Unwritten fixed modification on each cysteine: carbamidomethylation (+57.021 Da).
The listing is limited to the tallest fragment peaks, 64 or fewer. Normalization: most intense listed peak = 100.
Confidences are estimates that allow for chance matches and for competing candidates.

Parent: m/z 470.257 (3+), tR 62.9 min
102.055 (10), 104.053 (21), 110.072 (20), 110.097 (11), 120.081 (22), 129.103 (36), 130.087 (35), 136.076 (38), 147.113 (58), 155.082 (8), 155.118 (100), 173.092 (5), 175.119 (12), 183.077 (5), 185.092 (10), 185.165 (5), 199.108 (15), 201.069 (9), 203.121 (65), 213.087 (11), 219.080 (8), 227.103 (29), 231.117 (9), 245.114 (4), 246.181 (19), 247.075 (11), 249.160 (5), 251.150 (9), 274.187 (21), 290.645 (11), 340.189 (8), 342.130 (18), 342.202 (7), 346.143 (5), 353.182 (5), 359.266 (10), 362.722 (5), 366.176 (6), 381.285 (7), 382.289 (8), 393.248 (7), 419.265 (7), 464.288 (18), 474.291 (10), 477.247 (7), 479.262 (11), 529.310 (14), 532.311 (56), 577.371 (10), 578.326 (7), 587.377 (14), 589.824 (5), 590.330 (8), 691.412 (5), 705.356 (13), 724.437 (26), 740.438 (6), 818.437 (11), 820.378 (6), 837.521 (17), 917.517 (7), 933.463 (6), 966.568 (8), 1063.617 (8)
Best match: VMDPELHIDLVK
Certainty: 0.99
Formula: C63H105N15O19S
Calculated mass: 1407.7432 Da
Backbone bonds with an ion: 10 of 11
Protein match: Iron-sulfur cluster carrier protein (MXAN_3803, Q1D5T8)
Organism: Myxococcus xanthus
Residues the ladder does not order: V1-M2
Fragment assignments:
m/z 102.055: imm. E
m/z 104.053: imm. M
m/z 110.072: imm. H
m/z 129.103: y1-H2O
m/z 130.087: y1-NH3
m/z 147.113: y1
m/z 185.092: int DP-CO
m/z 199.108: int PE-CO
m/z 203.121: a2
m/z 213.087: int DP
m/z 219.080: int MD-CO
m/z 227.103: int PE
m/z 231.117: b2
m/z 246.181: y2
m/z 247.075: int MD
m/z 251.150: int LH
m/z 340.189: int PEL
m/z 342.130: int DPE
m/z 342.202: int IDL
m/z 346.143: b3
m/z 359.266: y3
m/z 362.722: y6++
m/z 366.176: int HID
m/z 419.265: y7++
m/z 474.291: y4
m/z 477.247: int PELH
m/z 479.262: int LHID
m/z 532.311: y9++
m/z 587.377: y5
m/z 589.824: y10++
m/z 590.330: int PELHI
m/z 705.356: int PELHID
m/z 724.437: y6
m/z 837.521: y7
m/z 966.568: y8
m/z 1063.617: y9

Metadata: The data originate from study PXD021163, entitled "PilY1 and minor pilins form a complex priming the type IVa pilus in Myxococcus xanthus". This sample is of Myxococcus xanthus DK 1622 origin. The protein sample was treated with trypsin for digestion. For these measurements the instrument was Q Exactive.